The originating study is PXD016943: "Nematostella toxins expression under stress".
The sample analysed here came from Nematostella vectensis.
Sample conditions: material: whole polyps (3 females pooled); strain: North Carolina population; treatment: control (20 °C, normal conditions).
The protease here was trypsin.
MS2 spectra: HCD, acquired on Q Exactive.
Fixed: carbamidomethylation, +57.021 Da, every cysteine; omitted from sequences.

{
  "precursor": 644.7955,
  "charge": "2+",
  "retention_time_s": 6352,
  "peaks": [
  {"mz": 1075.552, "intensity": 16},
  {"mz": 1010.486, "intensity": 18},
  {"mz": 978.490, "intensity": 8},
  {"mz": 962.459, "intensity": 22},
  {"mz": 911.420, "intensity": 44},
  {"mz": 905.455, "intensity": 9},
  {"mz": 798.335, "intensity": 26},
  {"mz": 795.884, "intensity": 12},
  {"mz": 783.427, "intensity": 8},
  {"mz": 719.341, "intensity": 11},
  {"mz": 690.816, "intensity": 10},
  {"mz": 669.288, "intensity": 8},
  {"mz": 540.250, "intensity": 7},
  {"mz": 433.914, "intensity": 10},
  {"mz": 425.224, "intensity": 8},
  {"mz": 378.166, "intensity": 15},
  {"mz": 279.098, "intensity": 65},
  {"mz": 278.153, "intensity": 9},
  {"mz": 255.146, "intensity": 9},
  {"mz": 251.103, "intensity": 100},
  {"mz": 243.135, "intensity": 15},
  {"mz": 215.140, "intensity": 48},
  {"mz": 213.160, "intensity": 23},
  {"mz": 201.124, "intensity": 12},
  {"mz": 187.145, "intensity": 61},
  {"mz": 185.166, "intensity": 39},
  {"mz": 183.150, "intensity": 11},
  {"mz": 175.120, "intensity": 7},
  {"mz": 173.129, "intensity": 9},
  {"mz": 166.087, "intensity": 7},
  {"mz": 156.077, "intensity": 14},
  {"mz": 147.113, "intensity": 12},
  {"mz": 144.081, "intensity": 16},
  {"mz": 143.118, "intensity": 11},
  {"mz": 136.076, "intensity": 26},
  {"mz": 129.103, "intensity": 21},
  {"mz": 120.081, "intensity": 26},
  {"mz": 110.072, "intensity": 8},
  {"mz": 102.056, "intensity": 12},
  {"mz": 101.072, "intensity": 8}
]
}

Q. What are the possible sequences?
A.
1) DYVIEEDFMK (high, 99%)

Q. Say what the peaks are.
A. 102.056 (immonium E) | 120.081 (immonium F) | 129.103 (y1-H2O) | 136.076 (immonium Y) | 147.113 (y1) | 185.166 (VI-CO internal) | 213.160 (VI internal) | 215.140 (IE-CO internal) | 243.135 (IE internal) | 251.103 (a2) | 278.153 (y2) | 279.098 (b2) | 378.166 (b3) | 425.224 (y3) | 540.250 (y4) | 669.288 (y5) | 798.335 (y6) | 911.420 (y7) | 1010.486 (y8)